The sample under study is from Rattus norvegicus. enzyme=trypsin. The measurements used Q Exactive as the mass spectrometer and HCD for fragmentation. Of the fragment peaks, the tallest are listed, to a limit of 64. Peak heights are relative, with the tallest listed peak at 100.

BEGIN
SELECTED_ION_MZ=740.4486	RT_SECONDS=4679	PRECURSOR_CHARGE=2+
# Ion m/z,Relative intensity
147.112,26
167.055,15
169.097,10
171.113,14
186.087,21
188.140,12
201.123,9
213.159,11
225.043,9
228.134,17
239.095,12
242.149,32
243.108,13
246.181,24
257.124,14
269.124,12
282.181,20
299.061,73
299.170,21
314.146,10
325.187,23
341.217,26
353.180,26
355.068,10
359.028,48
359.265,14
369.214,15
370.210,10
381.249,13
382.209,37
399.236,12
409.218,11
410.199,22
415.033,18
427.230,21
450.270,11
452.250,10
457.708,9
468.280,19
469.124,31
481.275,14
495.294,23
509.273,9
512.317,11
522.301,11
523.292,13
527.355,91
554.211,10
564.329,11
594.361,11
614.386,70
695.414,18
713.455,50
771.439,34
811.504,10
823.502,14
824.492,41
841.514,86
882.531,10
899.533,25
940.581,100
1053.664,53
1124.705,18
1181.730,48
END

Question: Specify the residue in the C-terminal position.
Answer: Lysine (K)

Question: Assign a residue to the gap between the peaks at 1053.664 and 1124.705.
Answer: Delta = 71.041; match: alanine (A) (residue mass 71.037).

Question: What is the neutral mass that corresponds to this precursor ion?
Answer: By the relation M = (m/z − 1.00728) × 2, M is 1478.883 Da.

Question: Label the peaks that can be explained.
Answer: 147.112: y1 | 246.181: y2 | 359.265: y3 | 527.355: y5 | 614.386: y6 | 713.455: y7 | 841.514: y8 | 940.581: y9 | 1053.664: y10 | 1124.705: y11 | 1181.730: y12 | 171.113: b2 | 299.170: b3 | 427.230: b5 | 823.502: y8-H2O | 824.492: y8-NH3 | 409.218: b5-H2O | 410.199: b5-NH3 | 522.301: b6-H2O | 523.292: b6-NH3 | 399.236: a5 | 169.097: internal-PA | 186.087: internal-GQ | 213.159: internal-LV | 228.134: internal-VQ | 242.149: internal-GAL | 243.108: internal-GQG | 257.124: internal-QGA | 282.181: internal-PAL | 314.146: internal-GQGA | 341.217: internal-LVQ | 369.214: internal-SPAL | 370.210: internal-QGAL | 381.249: internal-PALV

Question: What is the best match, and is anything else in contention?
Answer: LGQGALVQVSPALVK
Est. probability: 99%
Could also be: none

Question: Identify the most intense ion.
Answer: Identity of m/z 940.581: y9 - the last 9 residues (VQVSPALVK), charge 1+.

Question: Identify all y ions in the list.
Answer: y1, y2, y3, y5, y6, y7, y8, y9, y10, y11 and y12.

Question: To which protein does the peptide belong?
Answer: Exosome complex component RRP4 (Exosc2, A6JU28), residues 166 to 180.